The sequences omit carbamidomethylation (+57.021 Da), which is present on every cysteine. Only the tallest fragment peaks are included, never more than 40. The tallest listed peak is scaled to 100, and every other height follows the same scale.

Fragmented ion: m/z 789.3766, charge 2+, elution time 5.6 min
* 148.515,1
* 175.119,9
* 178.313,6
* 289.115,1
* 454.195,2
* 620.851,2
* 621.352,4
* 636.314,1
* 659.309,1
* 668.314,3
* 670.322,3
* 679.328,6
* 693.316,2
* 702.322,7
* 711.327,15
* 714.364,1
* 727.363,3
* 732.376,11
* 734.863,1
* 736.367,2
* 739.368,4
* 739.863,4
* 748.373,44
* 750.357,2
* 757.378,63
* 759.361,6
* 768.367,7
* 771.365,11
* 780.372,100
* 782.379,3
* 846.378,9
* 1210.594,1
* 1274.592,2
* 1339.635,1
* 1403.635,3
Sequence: IERANM(ox)DGSQRER
Match probability: 85%
Mods: oxidation on M6; Calculated monoisotopic mass: 1576.7376 Da; Precursor mass error: +0.7 ppm; Explained intensity: 64%; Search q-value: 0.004; From protein: Pro-epidermal growth factor (EGF, P01133); Precursor neutral mass: 1576.739 Da; Peptide ends: one end was not made by the enzyme
Peak annotations: 780.37 precursor-18^2+, 757.38 precursor-64^2+, 732.38 y(6), 175.12 y(1), 846.38 b(7), 702.32 b(12)^2+, 782.38 b(7)-64, 668.31 y(11)^2+, 1403.64 b(12), 1274.59 b(11), 693.32 b(12)-18^2+, 714.36 y(6)-18, 636.31 y(11)-64^2+, 659.31 y(11)-18^2+, 1339.64 b(12)-64, 1210.59 b(11)-64

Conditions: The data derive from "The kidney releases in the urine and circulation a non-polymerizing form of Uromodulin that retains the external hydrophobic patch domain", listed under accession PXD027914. Source organism: Homo sapiens. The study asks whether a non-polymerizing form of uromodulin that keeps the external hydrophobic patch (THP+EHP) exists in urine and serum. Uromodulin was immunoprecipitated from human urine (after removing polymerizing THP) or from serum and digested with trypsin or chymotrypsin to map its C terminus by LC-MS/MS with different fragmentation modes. Sample details: method: Orbitrap Fusion Lumos, chymotrypsin digest, EThcD. Peptides were produced with chymotrypsin as the protease. Peptides were fragmented with HCD.